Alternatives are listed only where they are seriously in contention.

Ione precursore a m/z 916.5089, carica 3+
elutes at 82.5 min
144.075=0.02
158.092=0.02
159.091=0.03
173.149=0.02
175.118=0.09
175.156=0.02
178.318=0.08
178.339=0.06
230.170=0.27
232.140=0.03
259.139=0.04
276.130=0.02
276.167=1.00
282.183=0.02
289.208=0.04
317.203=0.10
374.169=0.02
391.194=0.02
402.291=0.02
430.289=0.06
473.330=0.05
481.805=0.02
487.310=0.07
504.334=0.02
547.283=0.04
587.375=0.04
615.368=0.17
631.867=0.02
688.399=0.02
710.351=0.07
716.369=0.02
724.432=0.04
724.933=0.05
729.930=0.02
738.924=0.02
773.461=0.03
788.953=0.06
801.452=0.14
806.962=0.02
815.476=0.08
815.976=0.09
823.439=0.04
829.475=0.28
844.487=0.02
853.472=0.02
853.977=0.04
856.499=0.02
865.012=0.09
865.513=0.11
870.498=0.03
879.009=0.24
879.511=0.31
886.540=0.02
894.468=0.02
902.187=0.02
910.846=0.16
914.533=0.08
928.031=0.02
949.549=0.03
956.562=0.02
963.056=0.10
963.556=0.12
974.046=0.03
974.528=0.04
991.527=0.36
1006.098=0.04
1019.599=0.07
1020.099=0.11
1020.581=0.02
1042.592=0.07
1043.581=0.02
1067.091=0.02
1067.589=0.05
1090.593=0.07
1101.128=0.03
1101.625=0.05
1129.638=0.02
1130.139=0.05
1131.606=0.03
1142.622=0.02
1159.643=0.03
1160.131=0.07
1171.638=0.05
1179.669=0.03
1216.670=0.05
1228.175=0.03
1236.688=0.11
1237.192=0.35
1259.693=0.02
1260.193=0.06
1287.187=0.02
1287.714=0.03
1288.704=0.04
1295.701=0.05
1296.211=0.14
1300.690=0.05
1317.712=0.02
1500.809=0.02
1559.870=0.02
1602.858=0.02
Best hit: (tmt)-SLGQWLQEEK(tmt)VPAIYGVDTR
Conf.: 99%
Modified residues: a TMT 6/10/11-plex tag on the N-terminus and a TMT 6/10/11-plex tag on K10
Formula: C119[13C]8H201N29[15N]2O36
Calculated monoisotopic mass: 2746.5060 Da
Precursor error: -0.4 ppm
Intensity explained: 70%
Bonds covered: 19 of 19
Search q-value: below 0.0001
Protein match: Carbamoyl-phosphate synthase [ammonia], mitochondrial (CPS1, P31327)
Organism: Homo sapiens
Stretches of unproven order: none
Assigned peaks: 276.167 (y2), 991.527 (y9), 879.511 (b11++ iso1), 829.475 (b10++), 230.170 (whole tag), 879.009 (b11++), 615.368 (b4), 910.846 (precursor-NH3+++), 801.452 (b5), 963.556 (b13++ iso1), 1020.099 (b14++ iso1), 1236.688 (b18++), 317.203 (b1), 963.056 (b13++), 175.118 (y1), 914.533 (b6), 1042.592 (b7), 1019.599 (b14++), 487.310 (b3), 1090.593 (y10), 710.351 (y6), 430.289 (b2), 788.953 (y12++), 1067.589 (y16++ iso1), 1300.690 (b9), 724.933 (y11++ iso1), 1171.638 (b8), 1101.625 (b15++ iso1), 1130.139 (b16++ iso1), 587.375 (a4), 259.139 (y2-NH3), 724.432 (y11++), 853.977 (y13++ iso1), 547.283 (y5), 823.439 (y7), 289.208 (a1), 159.091 (W immonium), 974.046 (y15++), 1101.128 (b15++), 1228.175 (b18-NH3++), 870.498 (b11-NH3++), 402.291 (a2), 853.472 (y13++), 1067.091 (y16++), 374.169 (y3-NH3), 158.092 (y1-NH3), 282.183 (PAI internal), 391.194 (y3), 1129.638 (b16++), 1559.870 (y12-NH3), 886.540 (a6), 894.468 (y8)

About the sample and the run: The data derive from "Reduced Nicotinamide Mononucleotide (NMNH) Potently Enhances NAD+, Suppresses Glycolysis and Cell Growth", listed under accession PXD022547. The biological material was derived from Homo sapiens. Digested with trypsin. The spectra come from Orbitrap Fusion Lumos, and fragmentation was by HCD.